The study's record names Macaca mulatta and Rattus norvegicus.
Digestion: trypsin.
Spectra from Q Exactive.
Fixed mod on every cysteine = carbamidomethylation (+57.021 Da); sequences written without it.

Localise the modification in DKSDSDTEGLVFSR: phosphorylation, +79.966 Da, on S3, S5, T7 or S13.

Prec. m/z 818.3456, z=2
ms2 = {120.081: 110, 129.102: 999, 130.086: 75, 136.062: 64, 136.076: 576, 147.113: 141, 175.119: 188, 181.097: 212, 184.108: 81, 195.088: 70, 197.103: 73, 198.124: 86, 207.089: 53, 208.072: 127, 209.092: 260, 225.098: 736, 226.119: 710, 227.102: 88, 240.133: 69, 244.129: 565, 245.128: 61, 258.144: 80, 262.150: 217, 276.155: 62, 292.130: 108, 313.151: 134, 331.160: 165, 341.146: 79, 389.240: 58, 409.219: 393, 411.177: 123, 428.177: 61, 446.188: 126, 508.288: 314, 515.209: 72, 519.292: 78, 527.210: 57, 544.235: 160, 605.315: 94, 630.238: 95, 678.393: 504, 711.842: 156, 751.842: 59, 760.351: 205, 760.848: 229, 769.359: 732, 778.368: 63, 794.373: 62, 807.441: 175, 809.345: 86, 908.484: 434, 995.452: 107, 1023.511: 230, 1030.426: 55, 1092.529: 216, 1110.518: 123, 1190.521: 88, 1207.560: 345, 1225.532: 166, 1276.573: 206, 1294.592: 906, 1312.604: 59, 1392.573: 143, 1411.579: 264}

The peptide is DKSDS(ph)DTEGLVFSR, with the modification on S5. Placement on S5 fits b3 at 331.160, b4 at 446.188 and y10 at 1190.521; placement on S3 does not. The observation of y8 at 908.484 and y9 at 1023.511 is consistent with S5 and inconsistent with T7. It is S5, and not S13, that fits y3 at 409.219, y6 at 678.393 and y8 at 908.484.

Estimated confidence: 99%
Peak annotations: immonium F 120.081; y1 175.119; b2-H2O 226.119; b2-NH3 227.102; b2 244.129; y2-NH3 245.128; y2 262.150; b3-H2O 313.151; b3 331.160; y3 409.219; b4-H2O 428.177; b4 446.188; y4 508.288; b5-H3PO4 515.209; b6-H3PO4 630.238; y6 678.393; y13-H3PO4 2+ 711.842; parent-H3PO4 2+ 769.359; y7 807.441; parent-H2O 2+ 809.345; y8 908.484; y9 1023.511; b10-H3PO4 1030.426; y10-H3PO4 1092.529; y10 1190.521; y11-H3PO4 1207.560; b12-H3PO4 1276.573; y12-H3PO4 1294.592; y12 1392.573